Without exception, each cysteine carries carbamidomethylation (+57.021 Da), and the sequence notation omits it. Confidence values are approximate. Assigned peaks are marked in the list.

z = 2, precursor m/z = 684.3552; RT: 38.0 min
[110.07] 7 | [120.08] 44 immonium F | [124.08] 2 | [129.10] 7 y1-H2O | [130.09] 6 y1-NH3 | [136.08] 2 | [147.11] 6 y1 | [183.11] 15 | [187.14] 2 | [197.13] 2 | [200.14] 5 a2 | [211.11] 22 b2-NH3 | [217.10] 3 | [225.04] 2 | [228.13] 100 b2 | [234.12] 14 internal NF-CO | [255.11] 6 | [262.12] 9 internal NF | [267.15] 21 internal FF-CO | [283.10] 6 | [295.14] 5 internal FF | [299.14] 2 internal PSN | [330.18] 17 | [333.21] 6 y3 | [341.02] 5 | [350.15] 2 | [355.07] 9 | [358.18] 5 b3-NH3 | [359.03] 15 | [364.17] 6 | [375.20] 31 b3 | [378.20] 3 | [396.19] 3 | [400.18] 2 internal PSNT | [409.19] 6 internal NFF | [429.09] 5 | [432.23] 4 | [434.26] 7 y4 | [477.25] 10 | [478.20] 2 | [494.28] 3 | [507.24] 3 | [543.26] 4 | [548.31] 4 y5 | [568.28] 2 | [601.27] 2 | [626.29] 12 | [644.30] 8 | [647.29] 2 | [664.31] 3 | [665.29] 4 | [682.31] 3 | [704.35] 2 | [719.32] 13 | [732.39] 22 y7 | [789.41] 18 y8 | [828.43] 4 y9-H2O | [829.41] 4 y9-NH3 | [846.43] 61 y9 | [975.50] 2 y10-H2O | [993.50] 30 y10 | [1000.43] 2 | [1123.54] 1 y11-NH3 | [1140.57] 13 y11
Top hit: INFFGGPSNTSVK [0.99]
Elemental formula: C62H94N16O19; Precursor mass error: +5.6 ppm; Explained intensity: 71%; Measured neutral mass: 1366.696 Da; Order not fixed by the main ion series: I1-N2, P7-S8, S11-V12

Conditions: The specimen is from Homo sapiens. Fragmentation by HCD.